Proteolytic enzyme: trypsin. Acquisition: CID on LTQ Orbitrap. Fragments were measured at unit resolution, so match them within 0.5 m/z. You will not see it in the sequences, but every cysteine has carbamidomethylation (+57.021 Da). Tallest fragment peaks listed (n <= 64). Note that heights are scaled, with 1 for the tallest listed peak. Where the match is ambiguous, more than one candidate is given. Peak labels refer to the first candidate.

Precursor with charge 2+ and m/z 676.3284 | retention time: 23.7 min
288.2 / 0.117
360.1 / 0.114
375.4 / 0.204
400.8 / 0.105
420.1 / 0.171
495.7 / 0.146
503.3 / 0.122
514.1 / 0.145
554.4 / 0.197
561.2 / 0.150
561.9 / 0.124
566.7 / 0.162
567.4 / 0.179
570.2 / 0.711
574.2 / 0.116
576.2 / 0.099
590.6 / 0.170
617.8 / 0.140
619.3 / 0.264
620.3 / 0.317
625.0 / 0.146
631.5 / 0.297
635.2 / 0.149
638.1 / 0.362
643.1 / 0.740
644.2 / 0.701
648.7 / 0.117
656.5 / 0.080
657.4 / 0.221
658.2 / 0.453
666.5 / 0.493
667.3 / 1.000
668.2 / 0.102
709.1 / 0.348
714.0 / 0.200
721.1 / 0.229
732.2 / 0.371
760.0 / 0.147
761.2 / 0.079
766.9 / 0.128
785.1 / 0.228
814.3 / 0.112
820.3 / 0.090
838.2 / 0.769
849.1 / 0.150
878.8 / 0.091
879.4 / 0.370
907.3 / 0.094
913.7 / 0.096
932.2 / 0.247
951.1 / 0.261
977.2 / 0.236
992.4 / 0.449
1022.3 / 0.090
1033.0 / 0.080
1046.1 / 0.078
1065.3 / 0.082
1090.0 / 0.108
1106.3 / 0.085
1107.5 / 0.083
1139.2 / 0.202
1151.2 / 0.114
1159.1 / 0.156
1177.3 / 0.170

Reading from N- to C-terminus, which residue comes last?
The residue is lysine (K).

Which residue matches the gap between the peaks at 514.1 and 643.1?
Difference 129.0, in line with glutamate (E) (residue mass 129.0).

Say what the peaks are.
y4+ 420.1; y6+ 638.1; y7+ 709.1; y8+ 838.2; y9+ 951.1; y10+ 1022.3; y11++ 576.2; b5+ 514.1; b6+ 643.1; b8+ 785.1; b9+ 932.2; a12+ 1177.3; parent-H2O++ 667.3

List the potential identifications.
#1 SIEALEAAM[Oxidation]TGDK, probability 0.99

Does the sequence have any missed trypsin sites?
The peptide contains none.